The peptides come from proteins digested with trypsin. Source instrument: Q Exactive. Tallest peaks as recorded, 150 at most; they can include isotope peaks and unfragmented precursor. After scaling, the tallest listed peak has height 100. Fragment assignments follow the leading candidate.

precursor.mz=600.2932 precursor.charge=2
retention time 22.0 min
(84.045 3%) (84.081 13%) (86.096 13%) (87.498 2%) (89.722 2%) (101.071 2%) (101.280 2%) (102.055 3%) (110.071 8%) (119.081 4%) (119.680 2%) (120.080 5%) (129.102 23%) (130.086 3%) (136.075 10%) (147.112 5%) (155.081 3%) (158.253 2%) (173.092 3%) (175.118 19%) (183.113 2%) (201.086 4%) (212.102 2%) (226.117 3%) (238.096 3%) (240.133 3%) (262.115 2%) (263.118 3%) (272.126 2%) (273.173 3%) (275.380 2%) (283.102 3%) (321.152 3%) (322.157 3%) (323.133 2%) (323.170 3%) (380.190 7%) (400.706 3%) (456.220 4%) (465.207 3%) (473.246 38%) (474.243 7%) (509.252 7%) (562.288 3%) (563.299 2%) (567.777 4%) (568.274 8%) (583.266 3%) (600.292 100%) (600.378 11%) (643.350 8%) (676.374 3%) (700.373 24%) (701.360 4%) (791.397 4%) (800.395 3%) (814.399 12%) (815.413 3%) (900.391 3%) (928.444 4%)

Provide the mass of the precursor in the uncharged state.
Multiplying (m/z − 1.00728) by 2 gives a neutral mass of 1198.572 Da.

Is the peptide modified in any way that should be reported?
None to report.

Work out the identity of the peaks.
175.118 y1 +R, 473.246 y4 +PNS, 643.350 y6 +GI, 700.373 y7 +G, 928.444 y9 +NN, 201.086 b2 +EA, 272.126 b3 +A, 456.220 y4-NH3, 102.055 a1, 173.092 a2, 600.292 precursor^2+, 84.045 imm(E-H2O), 86.096 imm(L/I)

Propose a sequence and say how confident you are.
EAANNGGIPNSR, secure